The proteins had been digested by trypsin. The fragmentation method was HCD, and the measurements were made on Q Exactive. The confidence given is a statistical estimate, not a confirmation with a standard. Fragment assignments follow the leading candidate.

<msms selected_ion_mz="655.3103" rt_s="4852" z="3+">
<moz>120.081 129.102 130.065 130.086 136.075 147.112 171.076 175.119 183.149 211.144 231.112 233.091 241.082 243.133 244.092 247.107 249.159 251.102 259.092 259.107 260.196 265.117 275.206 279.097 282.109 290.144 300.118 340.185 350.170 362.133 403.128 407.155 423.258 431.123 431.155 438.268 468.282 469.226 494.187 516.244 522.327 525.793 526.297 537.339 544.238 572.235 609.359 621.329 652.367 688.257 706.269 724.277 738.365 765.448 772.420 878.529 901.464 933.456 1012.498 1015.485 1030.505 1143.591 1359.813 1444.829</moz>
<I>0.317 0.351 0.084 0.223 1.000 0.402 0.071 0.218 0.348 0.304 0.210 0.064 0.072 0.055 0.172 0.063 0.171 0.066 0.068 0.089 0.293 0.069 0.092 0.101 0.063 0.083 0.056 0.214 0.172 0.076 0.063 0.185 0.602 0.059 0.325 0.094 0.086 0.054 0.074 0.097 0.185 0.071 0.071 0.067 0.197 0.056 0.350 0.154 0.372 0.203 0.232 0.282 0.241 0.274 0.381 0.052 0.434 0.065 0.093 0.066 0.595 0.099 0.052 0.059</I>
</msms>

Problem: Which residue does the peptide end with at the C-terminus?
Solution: K, lysine.

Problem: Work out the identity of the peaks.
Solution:
m/z 147.112: y1
m/z 260.196: y2
m/z 423.258: y3
m/z 522.327: y4
m/z 609.359: y5
m/z 772.420: y6
m/z 901.464: y7
m/z 1030.505: y8
m/z 1143.591: y9
m/z 279.097: b2
m/z 407.155: b3
m/z 494.187: b4
m/z 724.277: b6
m/z 129.102: y1-H2O
m/z 130.086: y1-NH3
m/z 1012.498: y8-H2O
m/z 706.269: b6-H2O
m/z 251.102: a2
m/z 183.149: internal PL-CO
m/z 211.144: internal PL
m/z 241.082: internal EE-H2O
m/z 243.133: internal LE
m/z 244.092: internal DQ
m/z 259.092: internal EE
m/z 340.185: internal EPL
m/z 350.170: internal YSV
m/z 469.226: internal EPLE
m/z 136.075: immonium Y

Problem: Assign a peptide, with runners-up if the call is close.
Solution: YDQSTEPLEEYSVYLK
Posterior probability: 0.99